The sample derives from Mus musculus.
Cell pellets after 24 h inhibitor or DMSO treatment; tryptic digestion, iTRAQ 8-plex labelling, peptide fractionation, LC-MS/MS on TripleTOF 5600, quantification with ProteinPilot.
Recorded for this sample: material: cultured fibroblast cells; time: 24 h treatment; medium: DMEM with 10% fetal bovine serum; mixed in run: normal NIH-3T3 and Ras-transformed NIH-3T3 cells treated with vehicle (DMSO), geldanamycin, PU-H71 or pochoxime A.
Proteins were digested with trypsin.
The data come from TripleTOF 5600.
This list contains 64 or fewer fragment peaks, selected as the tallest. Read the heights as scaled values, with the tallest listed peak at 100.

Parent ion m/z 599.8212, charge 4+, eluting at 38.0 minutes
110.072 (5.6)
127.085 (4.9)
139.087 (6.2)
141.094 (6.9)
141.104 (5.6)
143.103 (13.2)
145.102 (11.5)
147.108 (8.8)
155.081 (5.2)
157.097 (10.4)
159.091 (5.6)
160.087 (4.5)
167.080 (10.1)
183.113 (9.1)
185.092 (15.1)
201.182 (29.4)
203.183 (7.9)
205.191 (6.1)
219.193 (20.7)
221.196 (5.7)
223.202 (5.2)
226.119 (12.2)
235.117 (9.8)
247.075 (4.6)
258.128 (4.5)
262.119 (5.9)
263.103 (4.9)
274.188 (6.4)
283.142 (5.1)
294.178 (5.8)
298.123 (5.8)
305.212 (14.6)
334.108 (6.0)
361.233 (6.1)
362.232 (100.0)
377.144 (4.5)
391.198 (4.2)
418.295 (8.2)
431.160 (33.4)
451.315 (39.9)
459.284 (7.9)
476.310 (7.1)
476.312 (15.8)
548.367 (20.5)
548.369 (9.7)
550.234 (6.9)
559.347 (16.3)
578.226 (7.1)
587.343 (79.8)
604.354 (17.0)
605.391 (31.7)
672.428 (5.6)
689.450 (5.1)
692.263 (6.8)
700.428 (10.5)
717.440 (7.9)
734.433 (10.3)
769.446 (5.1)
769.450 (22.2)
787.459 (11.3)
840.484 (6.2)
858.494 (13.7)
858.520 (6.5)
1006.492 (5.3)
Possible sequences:
1. [iTRAQ8plex]-GPQISAPSMDFNLEGPK[iTRAQ8plex] - high
Elemental formula: C92[13C]14H170N26[15N]2O32S
Calculated mass: 2395.2667 Da
Precursor mass error: -4.6 ppm
Intensity explained: 63%
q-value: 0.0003
Source protein: AHNAK nucleoprotein (Ahnak, E9Q616)
Species: Mus musculus
Neutral mass: 2395.256 Da
Marked peaks:
127.09 → internal GP-CO
155.08 → internal GP
157.10 → internal PS-CO
167.08 → internal PS-H2O
185.09 → internal PS
226.12 → internal PQ
247.08 → internal MD
262.12 → internal FN
263.10 → internal DF
305.21 → intact tag
334.11 → internal SMD
362.23 → b_1
377.14 → internal DFN
431.16 → internal PSMD
451.32 → y_1
459.28 → b_2
548.37 → y_2
559.35 → a_3
578.23 → internal PSMDF
587.34 → b_3
605.39 → y_3
672.43 → a_4
692.26 → internal PSMDFN
700.43 → b_4
734.43 → y_4
769.45 → b_5-H2O
787.46 → b_5
840.48 → b_6-H2O
858.49 → b_6